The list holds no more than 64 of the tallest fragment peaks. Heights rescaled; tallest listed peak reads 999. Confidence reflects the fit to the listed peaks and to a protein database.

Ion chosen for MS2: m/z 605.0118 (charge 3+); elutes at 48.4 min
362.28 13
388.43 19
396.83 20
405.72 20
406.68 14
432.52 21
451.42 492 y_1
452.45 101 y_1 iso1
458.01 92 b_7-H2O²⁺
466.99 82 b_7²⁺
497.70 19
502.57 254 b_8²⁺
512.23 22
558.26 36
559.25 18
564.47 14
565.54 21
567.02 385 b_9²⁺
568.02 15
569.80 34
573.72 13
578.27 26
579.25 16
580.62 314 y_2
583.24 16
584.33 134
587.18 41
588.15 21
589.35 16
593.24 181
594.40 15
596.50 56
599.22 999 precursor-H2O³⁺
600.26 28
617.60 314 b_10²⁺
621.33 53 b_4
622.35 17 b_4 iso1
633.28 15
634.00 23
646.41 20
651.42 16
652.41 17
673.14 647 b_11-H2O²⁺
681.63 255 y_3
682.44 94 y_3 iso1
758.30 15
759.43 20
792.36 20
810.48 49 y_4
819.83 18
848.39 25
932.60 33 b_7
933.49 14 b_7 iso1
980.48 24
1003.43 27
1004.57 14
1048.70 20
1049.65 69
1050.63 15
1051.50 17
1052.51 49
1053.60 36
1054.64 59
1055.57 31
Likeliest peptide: (tmtpro)-SASAPTLAETEK(tmtpro) (near certain)
PTMs: a TMTpro tag on the N-terminus and a TMTpro tag on K12
Elemental formula: C66[13C]14H135N15[15N]4O27
Precursor mass error: +0.5 ppm
Explained intensity: 75%
Bonds covered: 6 of 11
From protein: Isoform 2 of Liprin-beta-1 (PPFIBP1, Q86W92-2)
Position in protein: 532-543
Taxon: Homo sapiens
Order not fixed by the main ion series: S1-A4, P5-L7

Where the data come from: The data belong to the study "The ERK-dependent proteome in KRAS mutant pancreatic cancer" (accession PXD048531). Derived from Homo sapiens. The study maps ERK-dependent protein and phosphosite changes in KRAS mutant pancreatic cancer cell lines treated with the selective ERK1/2 inhibitor SCH772984 or DMSO for 1 and 24 h. Each cell line forms one TMTpro 16-plex set (quadruplicates per condition and time), fractionated by high-pH reversed phase and analysed for global proteome and Fe-NTA/TiO2-enriched phosphoproteome. Sample conditions: material: cultured cells; health: pancreatic ductal adenocarcinoma (KRAS mutant); extract: total peptides (global proteome); multiplexed conditions: SCH772984 1 uM vs vehicle (DMSO), 1 h and 24 h; fraction: 16. Cleavage enzyme: trypsin. Spectra were recorded on Orbitrap Fusion Lumos using CID fragmentation. MS2 resolution: low (0.5 m/z tolerance).